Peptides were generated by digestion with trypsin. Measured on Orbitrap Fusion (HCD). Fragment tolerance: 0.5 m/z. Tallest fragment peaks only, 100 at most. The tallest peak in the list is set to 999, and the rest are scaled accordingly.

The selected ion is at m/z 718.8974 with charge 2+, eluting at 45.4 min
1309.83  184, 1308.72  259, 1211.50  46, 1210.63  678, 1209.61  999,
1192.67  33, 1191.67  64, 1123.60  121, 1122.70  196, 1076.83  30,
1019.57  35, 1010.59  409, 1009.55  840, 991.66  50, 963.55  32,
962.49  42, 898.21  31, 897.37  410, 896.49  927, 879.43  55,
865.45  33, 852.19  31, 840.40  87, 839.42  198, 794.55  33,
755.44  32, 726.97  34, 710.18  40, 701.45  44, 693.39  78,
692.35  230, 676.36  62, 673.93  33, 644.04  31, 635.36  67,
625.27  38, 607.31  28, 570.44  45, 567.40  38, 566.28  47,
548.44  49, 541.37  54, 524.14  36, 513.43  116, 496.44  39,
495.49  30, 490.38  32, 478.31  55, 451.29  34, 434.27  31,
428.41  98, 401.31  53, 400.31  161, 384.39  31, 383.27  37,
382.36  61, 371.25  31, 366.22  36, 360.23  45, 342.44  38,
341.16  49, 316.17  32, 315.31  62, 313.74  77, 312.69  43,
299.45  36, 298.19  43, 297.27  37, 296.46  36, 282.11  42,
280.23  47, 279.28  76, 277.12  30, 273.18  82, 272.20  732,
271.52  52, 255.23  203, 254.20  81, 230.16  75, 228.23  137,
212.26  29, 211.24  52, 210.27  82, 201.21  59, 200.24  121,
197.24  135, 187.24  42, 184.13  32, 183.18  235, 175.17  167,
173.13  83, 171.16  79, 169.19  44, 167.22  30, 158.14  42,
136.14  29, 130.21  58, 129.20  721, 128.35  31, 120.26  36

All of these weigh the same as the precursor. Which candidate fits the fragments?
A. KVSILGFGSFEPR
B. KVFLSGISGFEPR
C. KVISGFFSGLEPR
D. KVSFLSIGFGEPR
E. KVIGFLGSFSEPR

Candidate A.

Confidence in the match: 99%
Fragment ions:
1209.61 → y(11)
896.49 → y(8)
1009.55 → y(9)
272.20 → y(2)
1210.63 → y(11) isotope
897.37 → y(8) isotope
1010.59 → y(9) isotope
1308.72 → y(12)
692.35 → y(6)
255.23 → y(2)-NH3
839.42 → y(7)
1122.70 → y(10)
1309.83 → y(12) isotope
175.17 → y(1)
400.31 → a(4)
228.23 → b(2)
200.24 → a(2)
1123.60 → y(10) isotope
513.43 → a(5)
428.41 → b(4)
840.40 → y(7) isotope
210.27 → b(2)-H2O
254.20 → y(2)-H2O
693.39 → y(6) isotope
635.36 → y(5)
1191.67 → y(11)-H2O
315.31 → b(3)
879.43 → y(8)-NH3
541.37 → b(5)
548.44 → y(4)
570.44 → a(6)
298.19 → b(3)-NH3
158.14 → y(1)-NH3
297.27 → b(3)-H2O
1019.57 → b(10)-NH3